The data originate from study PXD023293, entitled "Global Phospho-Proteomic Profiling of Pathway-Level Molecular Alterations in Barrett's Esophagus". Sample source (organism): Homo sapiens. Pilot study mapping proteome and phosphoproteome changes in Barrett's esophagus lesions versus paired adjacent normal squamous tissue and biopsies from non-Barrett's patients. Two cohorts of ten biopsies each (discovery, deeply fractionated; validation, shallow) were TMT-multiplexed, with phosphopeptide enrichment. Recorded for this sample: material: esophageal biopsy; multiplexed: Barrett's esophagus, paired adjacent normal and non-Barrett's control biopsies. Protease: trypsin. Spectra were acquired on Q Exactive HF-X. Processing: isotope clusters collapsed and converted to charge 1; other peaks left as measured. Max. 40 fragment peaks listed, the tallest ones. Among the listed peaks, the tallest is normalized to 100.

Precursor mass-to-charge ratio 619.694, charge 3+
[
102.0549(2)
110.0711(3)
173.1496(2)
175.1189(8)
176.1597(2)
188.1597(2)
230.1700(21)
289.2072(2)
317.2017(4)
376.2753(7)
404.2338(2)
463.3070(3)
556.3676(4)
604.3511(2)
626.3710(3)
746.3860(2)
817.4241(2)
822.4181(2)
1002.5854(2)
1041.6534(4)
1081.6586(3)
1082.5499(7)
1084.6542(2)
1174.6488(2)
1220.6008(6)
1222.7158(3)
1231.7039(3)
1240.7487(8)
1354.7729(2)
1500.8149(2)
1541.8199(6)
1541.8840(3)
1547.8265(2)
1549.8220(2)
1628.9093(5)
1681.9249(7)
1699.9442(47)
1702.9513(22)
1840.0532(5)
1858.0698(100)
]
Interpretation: [+229.1629]-SSVDQAGK[+229.1629]YSK[+229.1629], probability 90%
PTMs: a TMT 6/10/11-plex tag on the N-terminus, a TMT 6/10/11-plex tag on K8 and a TMT 6/10/11-plex tag on K11; Monoisotopic mass: 1856.0612 Da; Bonds covered: 8 of 10; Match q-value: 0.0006; Source protein: U3 small nucleolar ribonucleoprotein protein MPP10 (MPHOSPH10, O00566); Measured neutral mass: 1856.060 Da
Ion assignments: 376.2753 -> y1; 463.3070 -> y2; 626.3710 -> y3; 1354.7729 -> y8; 317.2017 -> b1; 404.2338 -> b2; 746.3860 -> b5; 817.4241 -> b6; 1231.7039 -> b8; 1222.7158 -> y7-NH3; 289.2072 -> a1; 230.1700 -> tag ion